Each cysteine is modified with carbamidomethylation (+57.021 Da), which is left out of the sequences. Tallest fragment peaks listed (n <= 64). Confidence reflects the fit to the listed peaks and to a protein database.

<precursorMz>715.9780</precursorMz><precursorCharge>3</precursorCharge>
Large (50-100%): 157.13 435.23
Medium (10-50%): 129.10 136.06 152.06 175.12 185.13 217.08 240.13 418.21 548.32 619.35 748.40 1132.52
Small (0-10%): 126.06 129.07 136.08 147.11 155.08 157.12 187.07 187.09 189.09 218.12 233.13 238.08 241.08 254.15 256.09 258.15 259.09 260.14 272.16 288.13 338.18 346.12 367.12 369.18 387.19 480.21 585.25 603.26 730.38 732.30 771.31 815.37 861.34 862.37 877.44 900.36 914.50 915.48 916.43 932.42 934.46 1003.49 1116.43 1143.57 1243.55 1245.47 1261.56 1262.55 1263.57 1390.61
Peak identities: 175.12 y1, 338.18 y2, 435.23 y3, 218.12 y3++, 548.32 y4, 619.35 y5, 748.40 y6, 877.44 y7, 934.46 y8, 185.13 b2, 272.16 b3, 916.43 b8, 418.21 y3-NH3, 730.38 y6-H2O, 1003.49 y9-H3PO4, 1132.52 y10-H3PO4, 1261.56 y11-H3PO4, 1390.61 y12-H3PO4, 932.42 y16-H3PO4++, 254.15 b3-H2O, 157.13 a2, 187.07 GE internal, 189.09 SE-CO internal, 217.08 SE internal, 240.13 EK-H2O internal, 241.08 EE-H2O internal, 258.15 EK internal, 259.09 EE internal, 346.12 SEE internal, 369.18 EEK-H2O internal, 387.19 EEK internal, 136.08 imm. Y
Peptide: ALSEEKEEES(+79.97)GEEALPYR
Confidence in the match: almost certain, 99%
Mods: phosphorylation on S10
Elemental formula: C87H137N22O39P
Theoretical neutral mass: 2144.9151 Da
Error: -1.4 ppm
Intensity explained: 76%
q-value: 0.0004
Measured neutral mass: 2144.912 Da
Residues whose order the peaks leave open: A1-L2, E4-E8, E9-S10

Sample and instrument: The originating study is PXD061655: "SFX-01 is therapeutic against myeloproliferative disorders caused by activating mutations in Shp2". Sample origin: Mus musculus. Sample details: material: CD11b+ myeloid bone marrow cells; genotype: Ptpn11 D61G heterozygous; time: 2 h; medium: serum-free medium; extract: TiO2-enriched phosphopeptides. The enzyme used for digestion was trypsin. Measured on Q Exactive.